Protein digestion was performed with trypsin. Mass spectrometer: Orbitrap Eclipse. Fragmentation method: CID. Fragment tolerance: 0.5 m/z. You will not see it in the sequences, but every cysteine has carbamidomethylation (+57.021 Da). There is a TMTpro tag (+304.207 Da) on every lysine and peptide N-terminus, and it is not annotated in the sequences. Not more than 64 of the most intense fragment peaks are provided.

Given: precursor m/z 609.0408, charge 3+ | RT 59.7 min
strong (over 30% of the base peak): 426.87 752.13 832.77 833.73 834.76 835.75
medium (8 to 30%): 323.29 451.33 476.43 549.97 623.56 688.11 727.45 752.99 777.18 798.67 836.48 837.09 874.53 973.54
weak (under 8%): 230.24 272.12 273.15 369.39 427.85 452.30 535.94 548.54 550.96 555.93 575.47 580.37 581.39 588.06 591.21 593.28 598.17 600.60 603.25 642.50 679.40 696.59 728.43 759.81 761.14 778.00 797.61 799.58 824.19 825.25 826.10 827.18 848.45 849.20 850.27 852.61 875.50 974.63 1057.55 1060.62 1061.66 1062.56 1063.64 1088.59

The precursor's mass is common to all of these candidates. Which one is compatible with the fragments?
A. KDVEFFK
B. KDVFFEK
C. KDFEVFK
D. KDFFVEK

Option B. b and y ions that find a matching peak: 10 for A, 13 for B, 9 for C and 11 for D.

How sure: 0.99
What each peak is:
426.87 → b2^2+
549.97 → b4^2+
476.43 → b3^2+
451.33 → y1
688.11 → b6^2+
973.54 → y5
874.53 → y4
623.56 → b5^2+
727.45 → y3
974.63 → y5 isotope
580.37 → y2
875.50 → y4 isotope
728.43 → y3 isotope
452.30 → y1 isotope
1088.59 → y6
581.39 → y2 isotope
852.61 → b2